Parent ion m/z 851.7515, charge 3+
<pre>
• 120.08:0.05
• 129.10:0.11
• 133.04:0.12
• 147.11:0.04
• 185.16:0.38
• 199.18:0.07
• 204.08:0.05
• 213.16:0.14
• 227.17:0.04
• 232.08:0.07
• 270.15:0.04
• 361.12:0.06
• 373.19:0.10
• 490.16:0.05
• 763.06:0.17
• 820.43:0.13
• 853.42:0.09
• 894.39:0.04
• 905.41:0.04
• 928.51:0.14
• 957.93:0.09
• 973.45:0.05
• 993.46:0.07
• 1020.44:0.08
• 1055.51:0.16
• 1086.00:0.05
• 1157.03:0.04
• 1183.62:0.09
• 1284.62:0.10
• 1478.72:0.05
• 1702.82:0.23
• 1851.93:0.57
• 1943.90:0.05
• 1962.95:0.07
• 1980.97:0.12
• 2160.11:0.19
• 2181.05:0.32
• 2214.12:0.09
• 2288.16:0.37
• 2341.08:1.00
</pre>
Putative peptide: VIC[Carbamidomethyl]AEEPYIC[Carbamidomethyl]KDFPETNNILK (0.90)
Molecular formula: C113H177N27O36S2; Calculated monoisotopic mass: 2552.2291 Da; Intensity explained: 65%; Protein: GMP synthase [glutamine-hydrolyzing] (GMPS, P49915); Neutral mass: 2552.233 Da
Marked peaks:
| m/z | ion |
|---|---|
| 2341.08 | y19+ |
| 1851.93 | y15+ |
| 185.16 | a2+ |
| 2181.05 | y18+ |
| 1055.51 | y17++ |
| 213.16 | b2+ |
| 928.51 | y8+ |
| 1980.97 | y16+ |
| 133.04 | Imm-C(cam) |
| 129.10 | y1-H2O+ |
| 373.19 | b3+ |
| 232.08 | int(C[Carbamidomethyl]A) |
| 199.18 | int(IL-CO) |
| 1962.95 | y16-H2O+ |
| 361.12 | int(C[Carbamidomethyl]AE) |
| 120.08 | Imm-F |
| 1478.72 | y12+ |
| 204.08 | int(C[Carbamidomethyl]A-CO) |
| 490.16 | int(C[Carbamidomethyl]AEE) |
| 147.11 | y1+ |
| 227.17 | int(IL) |

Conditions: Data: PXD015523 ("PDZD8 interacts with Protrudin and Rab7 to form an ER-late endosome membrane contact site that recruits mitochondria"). The origin of the sample is Homo sapiens. Recorded for this sample: strain: HCT116; material: cells; treatment: DSP crosslinking; extract: immunoprecipitation, on-bead tryptic digest. The enzyme used for digestion was trypsin. Spectra from Q Exactive Plus. Fragments with a clear isotope pattern were recalculated as singly charged ions.